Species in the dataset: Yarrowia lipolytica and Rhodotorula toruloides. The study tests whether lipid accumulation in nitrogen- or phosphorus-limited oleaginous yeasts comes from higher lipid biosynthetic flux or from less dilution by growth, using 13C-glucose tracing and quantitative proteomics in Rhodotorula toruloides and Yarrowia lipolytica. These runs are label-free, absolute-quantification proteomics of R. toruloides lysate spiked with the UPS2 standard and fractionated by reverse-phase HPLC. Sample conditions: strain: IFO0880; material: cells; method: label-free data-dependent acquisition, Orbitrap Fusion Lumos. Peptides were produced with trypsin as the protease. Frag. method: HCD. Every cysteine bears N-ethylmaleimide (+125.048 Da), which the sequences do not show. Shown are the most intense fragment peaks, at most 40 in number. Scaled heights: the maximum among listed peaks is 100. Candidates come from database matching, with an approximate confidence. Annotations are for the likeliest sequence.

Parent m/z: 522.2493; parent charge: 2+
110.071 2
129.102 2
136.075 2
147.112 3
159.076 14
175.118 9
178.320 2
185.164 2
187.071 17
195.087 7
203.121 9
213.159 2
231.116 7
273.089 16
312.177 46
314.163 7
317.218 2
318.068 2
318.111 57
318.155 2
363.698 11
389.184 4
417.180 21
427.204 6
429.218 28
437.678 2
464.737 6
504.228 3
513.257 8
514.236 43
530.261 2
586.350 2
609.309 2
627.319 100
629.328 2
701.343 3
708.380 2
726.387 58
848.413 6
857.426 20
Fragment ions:
y1: 175.118
y2: 312.177
y3: 427.204
y4: 514.236
y5: 627.319
y5++: 314.163
y6: 726.387
y6++: 363.698
y7: 857.426
y7++: 429.218
y8++: 464.737
b2: 187.071
b3: 318.111
b4: 417.180
b5: 530.261
y5-H2O: 609.309
y6-H2O: 708.380
a2: 159.076
a4: 389.184
internal VL-CO: 185.164
internal MV-CO: 203.121
internal VL: 213.159
internal MV: 231.116
imm. H: 110.071
Best candidate: DAMVLSDHR - near certain
Modifications: none | Calculated mass: 1042.4866 Da | Share of listed intensity explained: 88% | Cleavages seen: 8 of 8 | Order not fixed by the main ion series: none